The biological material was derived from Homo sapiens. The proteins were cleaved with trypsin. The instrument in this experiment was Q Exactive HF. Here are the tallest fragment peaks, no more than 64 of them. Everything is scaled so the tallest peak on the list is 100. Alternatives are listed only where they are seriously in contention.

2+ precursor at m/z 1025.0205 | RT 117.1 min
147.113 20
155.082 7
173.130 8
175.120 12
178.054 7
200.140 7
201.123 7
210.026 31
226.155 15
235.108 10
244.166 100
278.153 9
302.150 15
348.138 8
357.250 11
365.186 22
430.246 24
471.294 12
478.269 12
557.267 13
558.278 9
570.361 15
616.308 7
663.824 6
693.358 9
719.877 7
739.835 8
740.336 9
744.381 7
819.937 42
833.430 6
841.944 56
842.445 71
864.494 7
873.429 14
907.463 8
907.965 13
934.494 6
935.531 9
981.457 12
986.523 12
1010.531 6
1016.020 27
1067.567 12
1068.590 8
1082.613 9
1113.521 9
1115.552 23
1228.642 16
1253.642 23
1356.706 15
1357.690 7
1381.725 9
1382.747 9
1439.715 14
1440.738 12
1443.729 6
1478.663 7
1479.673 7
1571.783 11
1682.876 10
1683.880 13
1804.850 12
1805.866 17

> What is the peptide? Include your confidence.
RTMQNLEIELQSQLSMK (confidence 0.90)

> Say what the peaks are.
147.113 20 y1
155.082 7 ?
173.130 8 ?
175.120 12 ?
178.054 7 ?
200.140 7 ?
201.123 7 ?
210.026 31 ?
226.155 15 ?
235.108 10 ?
244.166 100 ?
278.153 9 y2
302.150 15 ?
348.138 8 ?
357.250 11 ?
365.186 22 y3
430.246 24 ?
471.294 12 ?
478.269 12 y4
557.267 13 ?
558.278 9 b9^2
570.361 15 ?
616.308 7 ?
663.824 6 ?
693.358 9 y6
719.877 7 ?
739.835 8 ?
740.336 9 ?
744.381 7 b6
819.937 42 ?
833.430 6 ?
841.944 56 ?
842.445 71 ?
864.494 7 ?
873.429 14 b7
907.463 8 ?
907.965 13 ?
934.494 6 y8
935.531 9 ?
981.457 12 ?
986.523 12 b8
1010.531 6 ?
1016.020 27 precursor-18^2
1067.567 12 ?
1068.590 8 ?
1082.613 9 ?
1113.521 9 ?
1115.552 23 b9
1228.642 16 b10
1253.642 23 ?
1356.706 15 b11
1357.690 7 ?
1381.725 9 ?
1382.747 9 ?
1439.715 14 ?
1440.738 12 ?
1443.729 6 b12
1478.663 7 ?
1479.673 7 ?
1571.783 11 b13
1682.876 10 ?
1683.880 13 ?
1804.850 12 ?
1805.866 17 ?
Probably mixed in: FSMPGFKGEGPEVDVNLPK, charge 2, m/z 1024.51; its peaks: b2 at 235.108, y2 at 244.166, y3 at 357.250, y4 at 471.294, y5 at 570.361, b9 at 981.457, y10 at 1067.567, y12 at 1253.642, y13 at 1381.725, b14 at 1478.663, y16 at 1682.876, b17 at 1804.850